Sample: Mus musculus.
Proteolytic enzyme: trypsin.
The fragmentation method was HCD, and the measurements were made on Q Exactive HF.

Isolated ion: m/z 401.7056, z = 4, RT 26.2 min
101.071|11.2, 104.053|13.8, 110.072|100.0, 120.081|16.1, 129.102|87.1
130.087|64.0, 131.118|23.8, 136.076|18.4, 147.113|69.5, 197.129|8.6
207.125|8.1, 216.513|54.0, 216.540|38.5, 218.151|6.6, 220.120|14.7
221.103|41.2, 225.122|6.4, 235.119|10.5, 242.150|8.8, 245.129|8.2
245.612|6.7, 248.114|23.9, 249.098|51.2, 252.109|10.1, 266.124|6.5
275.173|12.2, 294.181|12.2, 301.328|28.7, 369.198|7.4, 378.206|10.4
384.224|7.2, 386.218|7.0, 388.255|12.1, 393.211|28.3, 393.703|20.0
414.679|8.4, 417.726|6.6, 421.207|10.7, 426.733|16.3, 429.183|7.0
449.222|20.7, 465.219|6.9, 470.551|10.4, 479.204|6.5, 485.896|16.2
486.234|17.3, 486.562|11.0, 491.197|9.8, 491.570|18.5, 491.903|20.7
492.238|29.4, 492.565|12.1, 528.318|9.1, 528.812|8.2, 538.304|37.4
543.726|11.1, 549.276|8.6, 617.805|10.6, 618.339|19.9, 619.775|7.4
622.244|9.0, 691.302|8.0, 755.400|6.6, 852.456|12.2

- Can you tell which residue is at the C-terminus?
  That is lysine (K).

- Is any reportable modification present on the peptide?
  Negative.

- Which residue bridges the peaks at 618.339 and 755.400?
  Taking the difference yields 137.061, in agreement with histidine (H), residue mass 137.059.

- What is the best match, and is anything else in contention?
  LQQHNMPHTELGAK
Probability: 0.99

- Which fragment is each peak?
    101.071 imm Q
  104.053 imm M
  110.072 imm H
  129.102 y1-H2O
  130.087 y1-NH3
  147.113 y1
  218.151 y2
  225.122 b2-NH3
  242.150 b2
  245.129 b4-H2O 2+
  275.173 y3
  369.198 y7-H2O 2+
  378.206 y7 2+
  388.255 y4
  417.726 y8-H2O 2+
  426.733 y8 2+
  486.562 b13 3+
  549.276 y10 2+
  617.805 y11 2+
  618.339 y6
  755.400 y7
  852.456 y8

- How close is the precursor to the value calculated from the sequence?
  The m/z should be 401.7057 in theory, so the error is -0.2 ppm.